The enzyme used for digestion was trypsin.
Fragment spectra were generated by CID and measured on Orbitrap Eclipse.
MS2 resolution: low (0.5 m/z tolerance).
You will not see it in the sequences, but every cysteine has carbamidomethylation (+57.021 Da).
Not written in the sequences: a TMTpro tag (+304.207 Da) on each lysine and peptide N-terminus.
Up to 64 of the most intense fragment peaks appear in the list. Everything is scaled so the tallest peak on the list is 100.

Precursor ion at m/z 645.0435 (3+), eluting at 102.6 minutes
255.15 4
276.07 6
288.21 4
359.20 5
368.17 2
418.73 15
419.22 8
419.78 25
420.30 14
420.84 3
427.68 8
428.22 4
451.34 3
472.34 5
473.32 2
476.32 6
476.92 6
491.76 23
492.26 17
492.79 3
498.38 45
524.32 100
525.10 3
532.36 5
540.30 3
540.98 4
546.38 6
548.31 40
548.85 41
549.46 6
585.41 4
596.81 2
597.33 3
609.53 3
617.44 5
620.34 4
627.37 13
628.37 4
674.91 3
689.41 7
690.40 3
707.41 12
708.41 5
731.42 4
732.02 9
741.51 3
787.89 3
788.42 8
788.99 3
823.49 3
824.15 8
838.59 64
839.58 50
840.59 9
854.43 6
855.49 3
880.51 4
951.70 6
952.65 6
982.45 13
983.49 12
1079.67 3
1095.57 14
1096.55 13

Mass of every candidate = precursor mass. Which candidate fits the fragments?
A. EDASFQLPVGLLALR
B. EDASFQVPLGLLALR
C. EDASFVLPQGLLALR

Final answer: A, EDASFQLPVGLLALR. The matched b and y ions number 17 for A, 13 for B and 10 for C.

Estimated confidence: 0.99
Peak identities: y2 = 288.21 | y3 = 359.20 | y4 = 472.34 | y5 = 585.41 | y7 = 741.51 | y8 = 838.59 | y8++ = 419.78 | y9 = 951.70 | y9++ = 476.32 | y10 = 1079.67 | b3 = 620.34 | b4 = 707.41 | b5 = 854.43 | b5++ = 427.68 | b6 = 982.45 | b6++ = 491.76 | b7 = 1095.57 | b7++ = 548.31 | b8++ = 596.81 | b10++ = 674.91 | b11++ = 731.42 | b12++ = 788.42 | b13++ = 823.49 | b4-H2O = 689.41 | b4-H2O 13C = 690.40 | b4 13C = 708.41 | b5 13C = 855.49